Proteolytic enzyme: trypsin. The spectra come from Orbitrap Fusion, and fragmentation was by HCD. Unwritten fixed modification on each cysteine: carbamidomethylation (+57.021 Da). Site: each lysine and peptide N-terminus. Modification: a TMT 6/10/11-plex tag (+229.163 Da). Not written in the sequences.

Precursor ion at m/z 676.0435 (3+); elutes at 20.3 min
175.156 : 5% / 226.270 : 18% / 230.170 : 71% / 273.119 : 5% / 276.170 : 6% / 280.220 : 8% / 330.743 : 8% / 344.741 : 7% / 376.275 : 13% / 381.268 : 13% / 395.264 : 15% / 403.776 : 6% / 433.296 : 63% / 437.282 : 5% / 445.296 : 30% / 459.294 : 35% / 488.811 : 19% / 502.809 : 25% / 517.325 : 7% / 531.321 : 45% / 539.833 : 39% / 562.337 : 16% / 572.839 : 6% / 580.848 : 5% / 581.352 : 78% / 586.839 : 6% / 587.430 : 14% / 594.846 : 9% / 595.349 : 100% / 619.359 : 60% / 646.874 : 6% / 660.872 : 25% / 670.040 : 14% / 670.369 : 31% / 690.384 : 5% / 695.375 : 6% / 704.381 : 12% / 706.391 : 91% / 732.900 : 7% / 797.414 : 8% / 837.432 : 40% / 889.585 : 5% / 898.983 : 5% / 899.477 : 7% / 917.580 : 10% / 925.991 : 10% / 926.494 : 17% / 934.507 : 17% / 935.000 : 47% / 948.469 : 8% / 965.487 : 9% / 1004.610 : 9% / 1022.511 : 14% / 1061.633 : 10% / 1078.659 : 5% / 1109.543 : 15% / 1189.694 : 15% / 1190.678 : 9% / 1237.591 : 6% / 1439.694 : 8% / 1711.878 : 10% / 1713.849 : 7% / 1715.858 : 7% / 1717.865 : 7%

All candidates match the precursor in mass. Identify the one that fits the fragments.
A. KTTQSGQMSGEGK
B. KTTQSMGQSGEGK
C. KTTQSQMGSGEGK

A fits best. Matching the b and y ions to the spectrum gives 26 for A, 20 for B and 20 for C.

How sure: 0.99
Explained peaks: 230.170 whole tag | 273.119 internal-QSG | 344.741 b2(2+) | 376.275 y1 | 395.264 b3(2+) | 433.296 y2 | 459.294 b4(2+) | 502.809 b5(2+) | 531.321 b6(2+) | 562.337 y3 | 586.839 b7-NH3(2+) | 587.430 b1 | 595.349 b7(2+) | 619.359 y4 | 660.872 b8(2+) | 670.040 precursor-H2O(3+) | 670.369 precursor-NH3(3+) | 695.375 b9-H2O(2+) | 704.381 b9(2+) | 706.391 y5 | 732.900 b10(2+) | 797.414 b11(2+) | 837.432 y6 | 889.585 a4 | 917.580 b4 | 948.469 y7-NH3 | 965.487 y7 | 1004.610 b5 | 1022.511 y8 | 1061.633 b6 | 1109.543 y9 | 1189.694 b7 | 1237.591 y10 | 1439.694 y12